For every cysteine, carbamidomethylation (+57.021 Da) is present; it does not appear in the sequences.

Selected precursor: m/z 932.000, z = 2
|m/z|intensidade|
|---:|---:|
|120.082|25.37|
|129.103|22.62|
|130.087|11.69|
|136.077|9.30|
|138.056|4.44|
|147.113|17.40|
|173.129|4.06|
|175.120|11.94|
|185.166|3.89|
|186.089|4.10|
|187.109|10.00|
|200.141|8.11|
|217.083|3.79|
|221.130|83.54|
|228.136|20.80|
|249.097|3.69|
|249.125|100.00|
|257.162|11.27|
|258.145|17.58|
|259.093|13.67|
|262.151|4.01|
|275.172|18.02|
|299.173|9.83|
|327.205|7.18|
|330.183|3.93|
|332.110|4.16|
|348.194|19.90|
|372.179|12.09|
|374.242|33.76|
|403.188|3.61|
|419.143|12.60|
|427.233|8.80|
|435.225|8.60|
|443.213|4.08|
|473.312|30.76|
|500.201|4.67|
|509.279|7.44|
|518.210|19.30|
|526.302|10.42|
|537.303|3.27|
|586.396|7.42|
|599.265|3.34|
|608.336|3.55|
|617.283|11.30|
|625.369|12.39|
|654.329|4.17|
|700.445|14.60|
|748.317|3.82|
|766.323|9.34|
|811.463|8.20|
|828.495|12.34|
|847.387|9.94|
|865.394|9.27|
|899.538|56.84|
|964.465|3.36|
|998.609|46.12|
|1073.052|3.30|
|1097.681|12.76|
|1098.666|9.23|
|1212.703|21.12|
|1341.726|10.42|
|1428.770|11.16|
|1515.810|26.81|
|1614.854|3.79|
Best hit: TFVSSEDVVAQNIVVQK [99%]
PTMs: none
Chemical formula: C82H135N21O28
Explained intensity: 82%
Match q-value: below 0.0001
Order not fixed by the main ion series: T1-F2
Identified fragments:
249.13  b2
221.13  a2
899.54  y8
998.61  y9
374.24  y3
473.31  y4
1515.81  y14
120.08  imm. F
129.10  y1-H2O
1212.70  y11
228.14  int. NI
348.19  b3
275.17  y2
258.15  y2-NH3
147.11  y1
700.45  y6
1097.68  y10
419.14  int. SSED
828.50  y7
130.09  y1-NH3
257.16  y2-H2O
1428.77  y13
1341.73  y12
187.11  int. VS
847.39  b8-H2O
299.17  int. VAQ
766.32  b7
865.39  b8
427.23  int. AQNI
435.23  b4
811.46  y7-NH3
200.14  int. NI-CO
586.40  y5
327.21  int. NIV
332.11  int. SED
443.21  int. EDVV
330.18  b3-H2O
748.32  b7-H2O
217.08  int. SE
1614.85  y15
403.19  int. VSSE
964.47  b9

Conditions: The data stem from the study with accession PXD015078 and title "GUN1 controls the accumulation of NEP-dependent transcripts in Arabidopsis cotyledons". Sample origin: Arabidopsis thaliana. Conditions of this sample: strain: Col-0; genotype: wild type; material: seedlings (cotyledons); treatment: lincomycin; time: 6 days after sowing; extract: soluble protein fraction. The protease here was trypsin. MS instrument: Q Exactive.